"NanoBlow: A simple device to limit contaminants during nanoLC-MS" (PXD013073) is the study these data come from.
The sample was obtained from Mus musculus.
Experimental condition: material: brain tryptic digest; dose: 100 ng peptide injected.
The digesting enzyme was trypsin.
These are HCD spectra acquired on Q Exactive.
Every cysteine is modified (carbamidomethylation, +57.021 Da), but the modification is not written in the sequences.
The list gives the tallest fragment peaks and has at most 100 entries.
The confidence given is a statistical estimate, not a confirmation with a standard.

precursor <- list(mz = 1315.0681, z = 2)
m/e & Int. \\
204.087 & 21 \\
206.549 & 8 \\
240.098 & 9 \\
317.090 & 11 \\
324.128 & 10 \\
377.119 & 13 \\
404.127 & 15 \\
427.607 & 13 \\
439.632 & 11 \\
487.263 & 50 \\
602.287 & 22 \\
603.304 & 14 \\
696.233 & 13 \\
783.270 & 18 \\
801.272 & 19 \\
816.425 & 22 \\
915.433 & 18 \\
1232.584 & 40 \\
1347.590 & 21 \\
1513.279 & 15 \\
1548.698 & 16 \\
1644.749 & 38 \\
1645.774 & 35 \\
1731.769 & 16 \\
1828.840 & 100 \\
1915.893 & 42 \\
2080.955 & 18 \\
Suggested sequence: SSCSEYSPSPSLDSEAETLDGGPTR
Reliability: 90%
Elemental formula: C106H165N29O47S | Calculated monoisotopic mass: 2628.1133 Da | From protein: Protein bassoon (Bsn, O88737) | Location: 1131-1155 | Protein's organism: Mus musculus
Fragment assignments:
mz,ion
317.090,b3-H2O
404.127,b4-H2O
487.263,y5
602.287,y6
696.233,b6-H2O
783.270,b7-H2O
801.272,b7
816.425,y8
1232.584,y12
1347.590,y13
1644.749,y16
1731.769,y17
1828.840,y18
1915.893,y19